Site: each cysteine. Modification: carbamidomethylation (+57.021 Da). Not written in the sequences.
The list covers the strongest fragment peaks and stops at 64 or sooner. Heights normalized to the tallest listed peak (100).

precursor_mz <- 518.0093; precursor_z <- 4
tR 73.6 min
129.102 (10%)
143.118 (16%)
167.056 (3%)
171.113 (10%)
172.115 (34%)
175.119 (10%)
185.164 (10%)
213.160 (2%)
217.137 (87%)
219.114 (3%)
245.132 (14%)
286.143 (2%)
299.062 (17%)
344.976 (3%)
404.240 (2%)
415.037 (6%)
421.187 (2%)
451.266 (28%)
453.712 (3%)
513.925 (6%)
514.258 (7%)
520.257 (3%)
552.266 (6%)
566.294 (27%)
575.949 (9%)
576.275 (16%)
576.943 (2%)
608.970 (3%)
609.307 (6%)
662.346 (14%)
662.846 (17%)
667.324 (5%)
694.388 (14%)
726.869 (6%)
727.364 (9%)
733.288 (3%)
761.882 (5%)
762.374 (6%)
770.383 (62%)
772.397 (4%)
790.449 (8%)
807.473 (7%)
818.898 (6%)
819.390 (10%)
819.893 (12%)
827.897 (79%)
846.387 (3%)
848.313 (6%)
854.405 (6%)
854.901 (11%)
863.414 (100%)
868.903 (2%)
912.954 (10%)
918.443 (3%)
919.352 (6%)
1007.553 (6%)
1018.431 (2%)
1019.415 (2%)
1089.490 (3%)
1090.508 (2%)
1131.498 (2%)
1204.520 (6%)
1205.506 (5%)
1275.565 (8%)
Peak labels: 863.414 [y14^2+]; 217.137 [a2]; 827.897 [y13^2+]; 770.383 [y12^2+]; 451.266 [y3]; 566.294 [y4]; 662.846 [y10^2+ isotope]; 143.118 [int. VA-CO]; 662.346 [y10^2+]; 694.388 [y5]; 245.132 [b2]; 819.893 [y13-NH3^2+ isotope]; 854.901 [y14-NH3^2+]; 185.164 [int. IV-CO]; 819.390 [y13-NH3^2+]; 175.119 [y1]; 171.113 [int. VA]; 912.954 [y15^2+]; 575.949 [y14^3+]; 790.449 [y6-NH3]; 807.473 [y6]; 514.258 [y12^3+ isotope]; 726.869 [y11^2+]; 1007.553 [y8]; 818.898 [y13-H2O^2+]; 513.925 [y12^3+]; 552.266 [y13^3+]; 854.405 [y14-H2O^2+]; 609.307 [y15^3+ isotope]; 608.970 [y15^3+]; 404.240 [y6^2+]; 213.160 [int. IV]
Proposed peptide: MIVADSECRAELKDYLR [0.99]
Modifications: only the fixed ones
Chemical formula: C87H145N25O29S2
Theoretical neutral mass: 2068.0081 Da
Matched intensity: 77%
Cleavages seen: 12 of 16
Precursor neutral mass: 2068.008 Da

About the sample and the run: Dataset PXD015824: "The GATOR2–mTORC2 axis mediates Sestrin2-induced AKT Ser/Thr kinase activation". The sample analysed here came from Homo sapiens. Sample conditions: strain: HepG2; material: cell lysate; extract: anti-Flag pull-down; time: 24 h after adenovirus. The proteins were cleaved with trypsin. Acquired on Orbitrap Fusion with HCD.